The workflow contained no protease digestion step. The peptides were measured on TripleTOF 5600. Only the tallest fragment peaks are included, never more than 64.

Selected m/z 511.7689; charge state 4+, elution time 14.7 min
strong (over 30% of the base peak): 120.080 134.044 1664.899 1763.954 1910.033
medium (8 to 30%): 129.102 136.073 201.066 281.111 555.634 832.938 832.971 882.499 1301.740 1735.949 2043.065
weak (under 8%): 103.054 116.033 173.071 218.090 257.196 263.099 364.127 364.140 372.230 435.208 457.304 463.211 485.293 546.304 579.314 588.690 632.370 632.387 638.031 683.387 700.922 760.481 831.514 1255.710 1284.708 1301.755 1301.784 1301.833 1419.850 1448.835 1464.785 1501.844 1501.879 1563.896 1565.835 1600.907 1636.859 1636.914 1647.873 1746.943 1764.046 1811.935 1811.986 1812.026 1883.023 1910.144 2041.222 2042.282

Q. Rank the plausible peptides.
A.
1) KKDIFKANKEVPCYVFD (99%)

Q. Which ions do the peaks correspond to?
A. 134.04 y1 | 281.11 y2 | 257.20 b2 | 129.10 b2^2 | 372.23 b3 | 485.29 b4 | 632.37 b5 | 760.48 b6 | 831.51 b7 | 1301.76 b11 | 1501.84 b13 | 1664.90 b14 | 832.94 b14^2 | 555.63 b14^3 | 1763.95 b15 | 882.50 b15^2 | 116.03 y1-18 | 263.10 y2-18 | 1284.71 b11-17 | 1647.87 b14-17 | 1746.94 b15-17 | 1735.95 a15 | 173.07 internal-PC-28 | 201.07 internal-PC | 364.13 internal-PCY | 120.08 immonium F | 136.07 immonium Y

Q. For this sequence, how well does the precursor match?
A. Taking 511.7698 as the calculated m/z, the error equals -1.7 ppm.

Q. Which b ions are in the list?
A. b2, b3, b4, b5, b6, b7, b11, b13, b14 and b15.